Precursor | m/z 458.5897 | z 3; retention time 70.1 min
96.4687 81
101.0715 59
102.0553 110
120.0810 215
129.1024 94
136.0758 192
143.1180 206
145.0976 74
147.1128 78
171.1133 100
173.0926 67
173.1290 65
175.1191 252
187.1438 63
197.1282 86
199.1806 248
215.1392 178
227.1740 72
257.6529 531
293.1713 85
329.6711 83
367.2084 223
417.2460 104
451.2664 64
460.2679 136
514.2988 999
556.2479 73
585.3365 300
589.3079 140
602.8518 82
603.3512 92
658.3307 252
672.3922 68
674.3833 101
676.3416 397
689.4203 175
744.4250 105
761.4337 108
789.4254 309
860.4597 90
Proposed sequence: RFGVESLAPIER [0.99]
PTMs: none
Calculated monoisotopic mass: 1372.7463 Da
Intensity explained: 61%
Cleavages seen: 7 of 11
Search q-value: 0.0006
From protein: Uncharacterized protein (WBGene00104946, A0A8R1YFW3)
Precursor neutral mass: 1372.747 Da
Order taken from the database: R1-V4, I10-E11
Annotation:
m/z 175.1191: y1
m/z 417.2460: y3
m/z 514.2988: y4
m/z 257.6529: y4++
m/z 585.3365: y5
m/z 293.1713: y5++
m/z 460.2679: b4
m/z 589.3079: b5
m/z 676.3416: b6
m/z 789.4254: b7
m/z 860.4597: b8
m/z 658.3307: b6-H2O
m/z 329.6711: b6-H2O++
m/z 761.4337: a7
m/z 102.0553: imm E
m/z 120.0810: imm F

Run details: Species in the dataset: Caenorhabditis briggsae and Pristionchus pacificus. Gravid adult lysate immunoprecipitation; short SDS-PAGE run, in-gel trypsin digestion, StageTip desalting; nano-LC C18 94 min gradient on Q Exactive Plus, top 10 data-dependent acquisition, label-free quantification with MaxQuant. Sample conditions: material: whole animals (gravid adults); genotype: wild type; treatment: IgG control (rabbit IgG); time: adult; extract: immunoprecipitation. The peptides come from proteins digested with trypsin. Instrument: Q Exactive Plus, HCD.